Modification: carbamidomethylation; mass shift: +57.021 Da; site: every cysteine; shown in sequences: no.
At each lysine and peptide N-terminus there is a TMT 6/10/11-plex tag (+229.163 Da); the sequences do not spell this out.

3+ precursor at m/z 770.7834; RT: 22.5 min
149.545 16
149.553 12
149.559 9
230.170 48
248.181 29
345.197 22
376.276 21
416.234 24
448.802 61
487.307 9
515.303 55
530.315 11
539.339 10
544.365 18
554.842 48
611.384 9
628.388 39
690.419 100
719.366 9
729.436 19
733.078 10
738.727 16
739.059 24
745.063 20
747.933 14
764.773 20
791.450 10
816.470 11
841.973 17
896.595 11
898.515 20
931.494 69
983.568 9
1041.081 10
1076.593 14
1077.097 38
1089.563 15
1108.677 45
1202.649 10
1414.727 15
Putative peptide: DAVITSN[Deamidated]GTLPDKYK
How sure: 0.90
PTMs: deamidation on N7; Formula: C95[13C]12H175N20[15N]3O32; Theoretical neutral mass: 2309.3087 Da; Precursor error: +8.5 ppm; Share of listed intensity explained: 76%; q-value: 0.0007; Organism: Homo sapiens; Residues the ladder does not order: G8-T9, P11-D12
What each peak is: 376.276 (y1) | 539.339 (y2) | 896.595 (y3) | 448.802 (y3 2+) | 1108.677 (y5) | 554.842 (y5 2+) | 611.384 (y6 2+) | 690.419 (y8 2+) | 747.933 (y9 2+) | 791.450 (y10 2+) | 841.973 (y11 2+) | 898.515 (y12 2+) | 983.568 (y14 2+) | 345.197 (b1) | 416.234 (b2) | 515.303 (b3) | 628.388 (b4) | 729.436 (b5) | 816.470 (b6) | 931.494 (b7) | 1089.563 (b9) | 1202.649 (b10) | 1414.727 (b12) | 487.307 (a3) | 764.773 (p-H2O 3+) | 230.170 (cleaved tag)

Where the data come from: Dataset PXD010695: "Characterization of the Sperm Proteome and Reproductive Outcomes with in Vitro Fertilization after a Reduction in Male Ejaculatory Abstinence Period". The analysed material came from Homo sapiens. Proteolytic enzyme: trypsin. The measurements used Orbitrap Fusion as the mass spectrometer and HCD for fragmentation.